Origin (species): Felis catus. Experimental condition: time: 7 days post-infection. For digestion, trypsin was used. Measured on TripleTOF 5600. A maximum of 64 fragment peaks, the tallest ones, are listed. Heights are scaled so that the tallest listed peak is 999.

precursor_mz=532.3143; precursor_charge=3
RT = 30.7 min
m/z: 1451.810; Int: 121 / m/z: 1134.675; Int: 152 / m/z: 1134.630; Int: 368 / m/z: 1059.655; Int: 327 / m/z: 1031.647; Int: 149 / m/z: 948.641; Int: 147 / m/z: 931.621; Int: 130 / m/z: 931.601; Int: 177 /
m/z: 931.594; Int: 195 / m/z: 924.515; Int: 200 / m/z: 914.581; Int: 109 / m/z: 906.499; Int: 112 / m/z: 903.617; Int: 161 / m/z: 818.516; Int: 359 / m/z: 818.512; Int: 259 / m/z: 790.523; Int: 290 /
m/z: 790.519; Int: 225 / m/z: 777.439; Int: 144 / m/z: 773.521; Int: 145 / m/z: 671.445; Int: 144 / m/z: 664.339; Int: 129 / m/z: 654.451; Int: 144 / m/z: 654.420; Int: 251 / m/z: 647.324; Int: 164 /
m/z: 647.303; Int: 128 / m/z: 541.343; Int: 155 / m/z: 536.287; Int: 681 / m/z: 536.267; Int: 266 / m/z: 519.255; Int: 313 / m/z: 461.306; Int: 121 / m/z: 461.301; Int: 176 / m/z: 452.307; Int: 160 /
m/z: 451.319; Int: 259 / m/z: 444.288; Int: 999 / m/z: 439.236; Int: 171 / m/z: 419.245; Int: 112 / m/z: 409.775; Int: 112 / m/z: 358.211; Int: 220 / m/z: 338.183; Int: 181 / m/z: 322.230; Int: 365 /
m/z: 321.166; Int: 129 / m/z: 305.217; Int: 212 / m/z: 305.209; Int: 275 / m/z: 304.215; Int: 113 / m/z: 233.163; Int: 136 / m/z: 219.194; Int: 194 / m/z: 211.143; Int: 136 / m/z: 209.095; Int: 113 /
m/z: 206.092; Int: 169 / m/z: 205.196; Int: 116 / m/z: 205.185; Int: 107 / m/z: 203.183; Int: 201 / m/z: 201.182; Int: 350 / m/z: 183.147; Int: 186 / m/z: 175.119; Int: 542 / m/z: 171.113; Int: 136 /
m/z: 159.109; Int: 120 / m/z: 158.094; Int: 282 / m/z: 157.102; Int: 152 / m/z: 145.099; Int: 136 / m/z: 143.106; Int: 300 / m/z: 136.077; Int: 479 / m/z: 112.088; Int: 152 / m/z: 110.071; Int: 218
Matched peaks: 175.119 is y1 +R, 338.183 is y2 +Y, 439.236 is y3 +T, 536.287 is y4 +P, 664.339 is y5 +Q, 777.439 is y6 +L, 1134.630 is y9 +PLF, 461.306 is b1 +[iTRAQ8plex]-R, 671.445 is b3 +PL, 818.516 is b4 +F, 931.601 is b5 +L, 1059.655 is b6 +Q, 158.094 is y1-NH3, 519.255 is y4-NH3, 647.324 is y5-NH3, 906.499 is y7-H2O, 541.343 is b2-NH3, 654.420 is b3-NH3, 914.581 is b5-NH3, 790.523 is a4, 358.211 is internal PLF, 112.088 is R-NH3 immonium, 136.077 is Y immonium
Peptide matches:
1. [iTRAQ8plex]-RPLFLQPTYR | 0.99
Modified residues: an iTRAQ 8-plex tag on the N-terminus
Chemical formula: C68[13C]7H119N20[15N]O17
Calculated monoisotopic mass: 1593.9298 Da
Precursor mass error: -5.5 ppm
Matched intensity: 42%
Bonds covered: 8 of 9
Protein: Protein-tyrosine phosphatase catalytic domain-containing protein (PALD1, A0ABI7YXG1)
Protein's organism: Felis catus
Order not fixed by the main ion series: P2-L3